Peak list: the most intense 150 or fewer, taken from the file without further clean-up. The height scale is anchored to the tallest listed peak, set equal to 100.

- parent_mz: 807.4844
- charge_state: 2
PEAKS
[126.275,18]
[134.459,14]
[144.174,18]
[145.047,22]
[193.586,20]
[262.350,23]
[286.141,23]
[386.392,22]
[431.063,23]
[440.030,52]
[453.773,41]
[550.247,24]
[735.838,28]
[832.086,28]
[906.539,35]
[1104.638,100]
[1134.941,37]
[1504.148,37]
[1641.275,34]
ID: LVTPVPTPAPVPAQVK, low, 60%
Neutral mass: 1612.954 Da
Annotation: y9²⁺ = 453.773, y9 = 906.539, y11 = 1104.638

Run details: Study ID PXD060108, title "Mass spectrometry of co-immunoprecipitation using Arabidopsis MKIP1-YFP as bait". Species of origin: Arabidopsis thaliana. Conditions of this sample: strain: Col-0; extract: anti-YFP co-immunoprecipitate. The proteins underwent trypsin digestion. Acquisition instrument: Q Exactive. Charge deconvolution was applied to those fragments whose charge was readable.